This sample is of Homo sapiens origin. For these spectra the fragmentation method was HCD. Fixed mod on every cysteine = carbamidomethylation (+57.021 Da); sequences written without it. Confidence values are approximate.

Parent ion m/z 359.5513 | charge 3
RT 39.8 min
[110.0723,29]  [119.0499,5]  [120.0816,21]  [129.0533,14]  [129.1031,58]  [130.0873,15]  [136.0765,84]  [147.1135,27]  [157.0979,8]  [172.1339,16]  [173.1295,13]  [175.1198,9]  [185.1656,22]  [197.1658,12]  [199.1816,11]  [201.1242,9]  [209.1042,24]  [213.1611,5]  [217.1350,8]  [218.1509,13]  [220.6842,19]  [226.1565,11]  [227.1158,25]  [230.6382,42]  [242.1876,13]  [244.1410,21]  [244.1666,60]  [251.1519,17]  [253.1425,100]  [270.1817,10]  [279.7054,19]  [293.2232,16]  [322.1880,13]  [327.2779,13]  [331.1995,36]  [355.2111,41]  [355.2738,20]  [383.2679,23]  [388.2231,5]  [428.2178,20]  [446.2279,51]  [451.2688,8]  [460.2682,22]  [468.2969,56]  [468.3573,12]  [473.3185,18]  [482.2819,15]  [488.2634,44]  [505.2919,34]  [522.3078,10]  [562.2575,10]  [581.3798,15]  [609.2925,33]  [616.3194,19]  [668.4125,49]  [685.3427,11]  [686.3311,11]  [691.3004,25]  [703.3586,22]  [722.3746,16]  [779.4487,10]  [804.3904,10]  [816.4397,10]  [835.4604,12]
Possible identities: {"LKLLYDSPK": "almost certain"}
Modifications: none
Monoisotopic mass: 1075.6277 Da
Share of listed intensity explained: 35%
Bonds covered: 8 of 8
Organism: Homo sapiens
Neutral mass: 1075.632 Da
Fragment annotation:
* 129.1031 = y1-H2O
* 130.0873 = y1-NH3
* 136.0765 = imm Y
* 147.1135 = y1
* 157.0979 = y3-H2O++
* 226.1565 = y2-H2O
* 242.1876 = b2
* 244.1666 = y2
* 327.2779 = a3
* 331.1995 = y3
* 355.2738 = b3
* 428.2178 = y4-H2O
* 446.2279 = y4
* 468.3573 = b4
* 482.2819 = y8++
* 609.2925 = y5
* 722.3746 = y6
* 835.4604 = y7